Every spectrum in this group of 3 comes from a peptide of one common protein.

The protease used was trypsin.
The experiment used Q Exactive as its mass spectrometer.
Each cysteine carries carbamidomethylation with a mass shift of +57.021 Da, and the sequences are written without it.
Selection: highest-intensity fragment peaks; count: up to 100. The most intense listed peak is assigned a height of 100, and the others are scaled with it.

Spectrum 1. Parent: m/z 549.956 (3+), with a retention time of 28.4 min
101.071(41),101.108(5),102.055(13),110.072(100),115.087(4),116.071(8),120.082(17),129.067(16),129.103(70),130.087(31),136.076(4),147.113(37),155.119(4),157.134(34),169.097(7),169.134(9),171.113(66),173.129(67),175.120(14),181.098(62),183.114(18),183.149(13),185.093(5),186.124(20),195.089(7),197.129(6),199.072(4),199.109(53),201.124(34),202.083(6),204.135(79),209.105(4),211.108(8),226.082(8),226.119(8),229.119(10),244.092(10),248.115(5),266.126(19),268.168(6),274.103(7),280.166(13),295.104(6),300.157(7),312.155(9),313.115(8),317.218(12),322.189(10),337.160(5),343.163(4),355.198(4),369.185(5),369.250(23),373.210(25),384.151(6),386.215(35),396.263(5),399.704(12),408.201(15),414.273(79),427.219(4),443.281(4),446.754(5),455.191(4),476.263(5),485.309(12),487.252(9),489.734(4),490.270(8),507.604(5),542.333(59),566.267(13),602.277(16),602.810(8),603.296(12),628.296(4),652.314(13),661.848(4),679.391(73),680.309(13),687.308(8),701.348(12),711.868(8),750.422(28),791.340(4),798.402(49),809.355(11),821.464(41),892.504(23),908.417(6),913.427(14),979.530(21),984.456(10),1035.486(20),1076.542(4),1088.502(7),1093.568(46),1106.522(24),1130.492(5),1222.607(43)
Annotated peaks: 101.071 -> a2, 101.108 -> immonium K, 102.055 -> immonium E, 110.072 -> immonium H, 129.067 -> b2, 129.103 -> y1-H2O, 130.087 -> y1-NH3, 147.113 -> y1, 169.097 -> AP internal, 171.113 -> LG internal, 173.129 -> TV-CO internal, 181.098 -> PT-H2O internal, 183.114 -> TV-H2O internal, 186.124 -> y2-H2O, 195.089 -> HG internal, 199.109 -> PT internal, 201.124 -> TV internal, 202.083 -> NS internal, 204.135 -> y2, 209.105 -> AH internal, 211.108 -> VE-H2O internal, 226.082 -> EN-H2O internal, 226.119 -> b3, 229.119 -> VE internal, 244.092 -> EN internal, 266.126 -> AHG internal, 268.168 -> PLG internal, 317.218 -> y3, 337.160 -> AAHG internal, 343.163 -> VEN internal, 396.263 -> y4-H2O, 414.273 -> y4, 427.219 -> PTVE internal, 446.754 -> y10(2+), 485.309 -> y5, 490.270 -> y11(2+), 542.333 -> y6, 602.810 -> y13-H2O(2+), 603.296 -> y13-NH3(2+), 628.296 -> PTVENS internal, 679.391 -> y7, 711.868 -> y15(2+), 750.422 -> y8, 821.464 -> y9, 892.504 -> y10, 979.530 -> y11, 1076.542 -> y12-NH3, 1088.502 -> b12-H2O, 1093.568 -> y12, 1106.522 -> b12, 1222.607 -> y13
Putative peptide: GAPTVENSAAAHGAPLGK, very high
Probable co-eluting peptide: IADPVDNPEK (2+), giving 300.157 -> b3, 373.210 -> y3, 487.252 -> y4, 602.277 -> y5, 701.348 -> y6, 798.402 -> y7, 913.427 -> y8

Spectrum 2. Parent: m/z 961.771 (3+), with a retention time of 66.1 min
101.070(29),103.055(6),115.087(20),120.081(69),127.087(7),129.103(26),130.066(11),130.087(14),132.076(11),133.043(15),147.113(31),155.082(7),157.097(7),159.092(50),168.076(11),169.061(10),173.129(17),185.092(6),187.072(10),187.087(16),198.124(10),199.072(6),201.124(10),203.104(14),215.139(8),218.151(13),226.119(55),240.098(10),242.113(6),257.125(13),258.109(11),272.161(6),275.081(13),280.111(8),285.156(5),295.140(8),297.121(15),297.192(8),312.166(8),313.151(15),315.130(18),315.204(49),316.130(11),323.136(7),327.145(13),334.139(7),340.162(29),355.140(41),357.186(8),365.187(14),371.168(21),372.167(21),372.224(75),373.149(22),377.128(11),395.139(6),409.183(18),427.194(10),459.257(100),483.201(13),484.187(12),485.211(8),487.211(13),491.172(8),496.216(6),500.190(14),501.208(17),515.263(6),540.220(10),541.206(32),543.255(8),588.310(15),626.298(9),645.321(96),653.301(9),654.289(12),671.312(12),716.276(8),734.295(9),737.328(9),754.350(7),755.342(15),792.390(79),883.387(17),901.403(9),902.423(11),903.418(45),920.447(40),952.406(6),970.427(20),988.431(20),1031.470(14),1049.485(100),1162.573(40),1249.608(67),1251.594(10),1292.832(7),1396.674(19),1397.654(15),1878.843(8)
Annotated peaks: 101.070 -> a1, 120.081 -> immonium F, 127.087 -> GP-CO internal, 129.103 -> y1-H2O, 130.087 -> y1-NH3, 133.043 -> immonium C(cam), 147.113 -> y1, 155.082 -> GP internal, 157.097 -> SP-CO internal, 159.092 -> immonium W, 168.076 -> b2-H2O, 169.061 -> b2-NH3, 185.092 -> SP internal, 187.072 -> EG internal, 198.124 -> PQ-CO internal, 201.124 -> y2-NH3, 215.139 -> LT internal, 218.151 -> y2, 226.119 -> PQ internal, 240.098 -> EQ-H2O internal, 242.113 -> SGP internal, 258.109 -> EQ internal, 272.161 -> GLT internal, 275.081 -> NC internal, 295.140 -> SPQ-H2O internal, 297.192 -> y3-H2O, 313.151 -> SPQ internal, 315.204 -> y3, 316.130 -> WE internal, 334.139 -> FGE internal, 340.162 -> PQN internal, 355.140 -> b3-NH3, 372.167 -> b3, 372.224 -> y4, 373.149 -> GWE internal, 377.128 -> CFS-H2O internal, 395.139 -> CFS internal, 427.194 -> SPQN internal, 459.257 -> y5, 483.201 -> b4-H2O, 484.187 -> b4-NH3, 500.190 -> PQNC internal, 501.208 -> b4, 540.220 -> b5-H2O, 541.206 -> b5-NH3, 645.321 -> y7, 653.301 -> b6-H2O, 654.289 -> b6-NH3, 671.312 -> b6, 734.295 -> PQNCFS internal, 754.350 -> b7-H2O, 755.342 -> b7-NH3, 792.390 -> y8, 883.387 -> b8-H2O, 901.403 -> b8, 903.418 -> y9-NH3, 920.447 -> y9, 970.427 -> b9-H2O, 988.431 -> b9, 1031.470 -> y10-H2O, 1049.485 -> y10, 1162.573 -> y11, 1249.608 -> y12, 1396.674 -> y13, 1878.843 -> y17-NH3
Putative peptide: QGWEGLTESPQNCFSIEQFGESGPAK, very high

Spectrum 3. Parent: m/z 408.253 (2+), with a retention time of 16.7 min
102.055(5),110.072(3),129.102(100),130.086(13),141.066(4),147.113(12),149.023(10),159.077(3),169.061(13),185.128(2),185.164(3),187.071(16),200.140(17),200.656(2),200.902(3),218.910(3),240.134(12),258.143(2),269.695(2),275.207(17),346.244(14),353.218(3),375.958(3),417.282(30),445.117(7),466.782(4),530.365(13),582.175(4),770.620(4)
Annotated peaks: 102.055 -> a1, 129.102 -> y1-H2O, 130.086 -> y1-NH3, 147.113 -> y1, 159.077 -> a2, 169.061 -> b2-H2O, 185.128 -> LA internal, 187.071 -> b2, 200.140 -> AK internal, 258.143 -> a3, 275.207 -> y2, 346.244 -> y3, 417.282 -> y4, 530.365 -> y5
Putative peptide: EGVLAAKK, very high

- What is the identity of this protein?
  Transketolase (tkt, A0A0B7GWP7, Treponema phagedenis).

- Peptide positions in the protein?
  GAPTVENSAAAHGAPLGK (250-267), EGVLAAKK (268-275), QGWEGLTESPQNCFSIEQFGESGPAK (614-639).

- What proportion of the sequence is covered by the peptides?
  The peptides cover 52 of the 656 residues, i.e. 8%.